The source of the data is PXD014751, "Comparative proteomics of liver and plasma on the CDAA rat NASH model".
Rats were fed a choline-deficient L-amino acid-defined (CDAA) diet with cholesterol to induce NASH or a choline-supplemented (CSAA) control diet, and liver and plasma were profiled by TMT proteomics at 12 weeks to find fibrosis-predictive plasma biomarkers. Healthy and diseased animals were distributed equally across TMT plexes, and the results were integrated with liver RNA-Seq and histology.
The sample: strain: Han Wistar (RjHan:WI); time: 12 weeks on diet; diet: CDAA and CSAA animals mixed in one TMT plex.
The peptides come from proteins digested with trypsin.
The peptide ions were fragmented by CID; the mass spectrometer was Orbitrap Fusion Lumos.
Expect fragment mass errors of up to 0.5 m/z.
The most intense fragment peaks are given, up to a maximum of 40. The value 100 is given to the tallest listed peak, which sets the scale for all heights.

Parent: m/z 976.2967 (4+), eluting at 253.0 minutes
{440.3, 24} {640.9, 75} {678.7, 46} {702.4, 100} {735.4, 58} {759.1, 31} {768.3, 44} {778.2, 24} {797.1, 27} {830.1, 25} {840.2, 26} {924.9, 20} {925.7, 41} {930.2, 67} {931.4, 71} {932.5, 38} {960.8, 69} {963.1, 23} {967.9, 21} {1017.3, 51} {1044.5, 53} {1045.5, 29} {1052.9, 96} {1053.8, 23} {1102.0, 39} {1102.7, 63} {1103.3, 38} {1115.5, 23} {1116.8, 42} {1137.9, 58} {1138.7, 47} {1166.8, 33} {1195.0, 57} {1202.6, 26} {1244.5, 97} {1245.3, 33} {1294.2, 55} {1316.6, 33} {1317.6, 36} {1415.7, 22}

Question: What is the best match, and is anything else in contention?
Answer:
1. (+42.01)-AAK(+229.16)VFESIGK(+229.16)FGLALAVAGGVVNSALYNVDAGHR	confident

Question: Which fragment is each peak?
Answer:
- y4, 440.3
- y7, 768.3
- y8, 931.4
- y9, 1044.5
- y10, 1115.5
- y11, 1202.6
- y12, 1316.6
- y13, 1415.7
- b11^2, 840.2
- b13^2, 924.9
- b15^2, 1017.3
- b17^2, 1102.7
- b17^3, 735.4
- b18^2, 1137.9
- b18^3, 759.1
- b19^3, 778.2
- b20^2, 1195.0
- b20^3, 797.1
- b21^2, 1244.5
- b21^3, 830.1
- b22^2, 1294.2
- b24^3, 930.2
- b29^3, 1116.8
- y8 iso1, 932.5
- y9 iso1, 1045.5

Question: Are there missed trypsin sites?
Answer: 2 missed, following K3 and K10.

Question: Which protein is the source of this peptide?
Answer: Prohibitin 1 (Phb1, P67779), residues 2 to 35.

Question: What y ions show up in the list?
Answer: y4, y7, y8, y9, y10, y11, y12 and y13.